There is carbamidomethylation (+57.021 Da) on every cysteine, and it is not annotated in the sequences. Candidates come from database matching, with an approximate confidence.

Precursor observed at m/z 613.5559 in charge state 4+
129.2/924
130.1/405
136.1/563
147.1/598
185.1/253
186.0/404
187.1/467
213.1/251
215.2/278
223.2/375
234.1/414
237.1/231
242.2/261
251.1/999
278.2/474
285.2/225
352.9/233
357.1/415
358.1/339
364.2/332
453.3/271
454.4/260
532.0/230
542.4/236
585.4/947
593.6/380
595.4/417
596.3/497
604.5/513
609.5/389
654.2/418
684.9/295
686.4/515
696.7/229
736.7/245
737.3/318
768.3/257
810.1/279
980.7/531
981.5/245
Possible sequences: {"LHIKPDQFTYTSDHFETIMK": "99%"}
Modified residues: none
Molecular formula: C112H167N27O33S
Monoisotopic mass: 2450.1940 Da
Share of listed intensity explained: 46%
Bonds covered: 9 of 19
Protein: Bifunctional glutamate/proline--tRNA ligase (EPRS1, P07814)
Precursor neutral mass: 2450.194 Da
Cleavage: one end was not made by the enzyme
Order taken from the database: L1-H2, K4-D6, Q7-F8, Y10-D13, F15-I18
Interpreted peaks:
129.2: y1-H2O
136.1: imm Y
147.1: y1
223.2: a2
251.1: b2
278.2: y2
352.9: b6++
364.2: b3
453.3: y7++
532.0: b9-H2O++
654.2: y16+++ or b16+++
686.4: y11++
696.7: y17+++
737.3: y12++
768.3: y6
980.7: y16++ or b16++

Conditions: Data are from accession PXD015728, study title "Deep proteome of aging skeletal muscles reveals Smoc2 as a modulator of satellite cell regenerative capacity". The sample was prepared from Homo sapiens. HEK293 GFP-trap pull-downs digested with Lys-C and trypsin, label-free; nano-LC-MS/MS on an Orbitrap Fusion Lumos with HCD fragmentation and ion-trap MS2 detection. The enzyme used for digestion was trypsin. Acquisition instrument: Orbitrap Fusion Lumos. Fragment tolerance: 0.5 m/z.